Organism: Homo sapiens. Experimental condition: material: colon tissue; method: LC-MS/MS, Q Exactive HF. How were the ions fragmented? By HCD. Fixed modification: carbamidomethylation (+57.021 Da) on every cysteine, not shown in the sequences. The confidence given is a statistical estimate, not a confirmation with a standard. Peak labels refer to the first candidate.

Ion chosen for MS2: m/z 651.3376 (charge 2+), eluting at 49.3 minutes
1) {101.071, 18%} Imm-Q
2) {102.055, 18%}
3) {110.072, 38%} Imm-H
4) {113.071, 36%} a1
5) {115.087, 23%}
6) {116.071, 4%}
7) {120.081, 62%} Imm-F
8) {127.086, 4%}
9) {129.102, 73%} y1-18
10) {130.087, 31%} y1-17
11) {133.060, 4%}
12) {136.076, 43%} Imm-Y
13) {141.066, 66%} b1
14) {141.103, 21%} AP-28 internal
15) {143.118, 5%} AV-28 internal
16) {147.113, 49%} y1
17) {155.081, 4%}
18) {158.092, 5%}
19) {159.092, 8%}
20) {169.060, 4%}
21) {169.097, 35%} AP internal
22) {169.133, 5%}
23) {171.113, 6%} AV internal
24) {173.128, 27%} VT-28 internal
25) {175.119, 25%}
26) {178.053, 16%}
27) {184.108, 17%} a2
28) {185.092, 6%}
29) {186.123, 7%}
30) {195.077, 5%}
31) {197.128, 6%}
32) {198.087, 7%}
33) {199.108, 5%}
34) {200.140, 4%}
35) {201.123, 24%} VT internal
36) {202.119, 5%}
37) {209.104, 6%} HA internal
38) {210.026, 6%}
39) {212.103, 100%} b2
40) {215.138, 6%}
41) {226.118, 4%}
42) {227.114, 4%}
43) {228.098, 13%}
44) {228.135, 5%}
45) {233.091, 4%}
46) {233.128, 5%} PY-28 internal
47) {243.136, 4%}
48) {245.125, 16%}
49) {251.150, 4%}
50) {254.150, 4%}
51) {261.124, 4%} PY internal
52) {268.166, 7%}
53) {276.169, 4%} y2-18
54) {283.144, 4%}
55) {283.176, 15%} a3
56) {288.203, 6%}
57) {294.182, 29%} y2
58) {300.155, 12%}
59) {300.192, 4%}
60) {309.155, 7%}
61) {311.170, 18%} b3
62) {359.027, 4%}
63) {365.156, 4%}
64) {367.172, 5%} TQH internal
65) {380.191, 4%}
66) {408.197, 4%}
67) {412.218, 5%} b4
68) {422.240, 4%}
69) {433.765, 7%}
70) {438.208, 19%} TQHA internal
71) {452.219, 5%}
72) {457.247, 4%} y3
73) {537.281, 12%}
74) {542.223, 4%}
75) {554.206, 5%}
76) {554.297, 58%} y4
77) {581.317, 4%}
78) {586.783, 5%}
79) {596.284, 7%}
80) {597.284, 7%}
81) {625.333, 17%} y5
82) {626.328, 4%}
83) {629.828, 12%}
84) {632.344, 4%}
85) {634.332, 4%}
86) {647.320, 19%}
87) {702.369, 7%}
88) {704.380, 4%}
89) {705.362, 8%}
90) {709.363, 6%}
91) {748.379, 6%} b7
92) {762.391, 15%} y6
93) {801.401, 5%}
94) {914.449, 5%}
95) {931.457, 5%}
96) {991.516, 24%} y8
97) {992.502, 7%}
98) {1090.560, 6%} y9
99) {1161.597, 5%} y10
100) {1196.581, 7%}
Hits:
1. [+43.0058]-PAVTQHAPYFK (99%)
PTMs: carbamylation on the N-terminus
Formula: C61H88N16O16
Calculated monoisotopic mass: 1300.6564 Da
Precursor mass error: +3.2 ppm
Intensity explained: 67%
Source protein: Thioredoxin-dependent peroxide reductase, mitochondrial (PRDX3, P30048)
Protein positions: 63-73
Protein's organism: Homo sapiens
Neutral mass: 1300.661 Da
Order taken from the database: none